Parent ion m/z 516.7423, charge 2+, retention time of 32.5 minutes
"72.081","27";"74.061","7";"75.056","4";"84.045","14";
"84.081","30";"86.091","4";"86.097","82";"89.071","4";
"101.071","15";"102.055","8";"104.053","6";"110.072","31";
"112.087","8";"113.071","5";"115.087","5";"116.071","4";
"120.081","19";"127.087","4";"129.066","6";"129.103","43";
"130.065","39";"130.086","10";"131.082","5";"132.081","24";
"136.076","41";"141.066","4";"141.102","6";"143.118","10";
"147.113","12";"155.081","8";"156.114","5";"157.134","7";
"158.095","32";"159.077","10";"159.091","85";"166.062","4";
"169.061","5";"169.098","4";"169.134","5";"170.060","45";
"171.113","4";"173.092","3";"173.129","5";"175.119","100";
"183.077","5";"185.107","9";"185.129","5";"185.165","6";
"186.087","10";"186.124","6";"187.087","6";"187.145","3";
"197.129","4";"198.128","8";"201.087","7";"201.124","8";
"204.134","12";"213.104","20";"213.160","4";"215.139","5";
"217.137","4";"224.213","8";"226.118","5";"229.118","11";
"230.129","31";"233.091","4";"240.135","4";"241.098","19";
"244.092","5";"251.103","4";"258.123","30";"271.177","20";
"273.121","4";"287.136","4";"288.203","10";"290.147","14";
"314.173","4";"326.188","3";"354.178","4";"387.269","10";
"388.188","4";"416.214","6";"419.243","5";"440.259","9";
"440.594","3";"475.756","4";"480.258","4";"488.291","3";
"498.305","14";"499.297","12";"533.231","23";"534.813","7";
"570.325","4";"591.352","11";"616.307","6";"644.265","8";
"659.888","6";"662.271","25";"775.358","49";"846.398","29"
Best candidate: WALENEDR
Chance of being right: 0.99
Chemical formula: C44H65N13O16 | Bonds covered: 6 of 7 | Observed mass: 1031.470 Da | Stretches of unproven order: N5-E6
Assignments: 84.045 (imm E-18); 86.097 (imm L/I); 102.055 (imm E); 112.087 (imm R-17); 158.095 (y1-17); 159.091 (imm W); 175.119 (y1); 230.129 (a2); 258.123 (b2); 273.121 (y2-17); 290.147 (y2); 314.173 (internal ALE); 388.188 (y6^2+); 533.231 (y4); 644.265 (y5-18); 662.271 (y5); 775.358 (y6); 846.398 (y7)

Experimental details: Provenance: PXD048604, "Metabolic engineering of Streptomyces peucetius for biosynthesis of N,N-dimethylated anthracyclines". The sample is from Streptomyces peucetius subsp. caesius. Protein digestion was performed with trypsin. Which instrument and fragmentation? Q Exactive HF and HCD.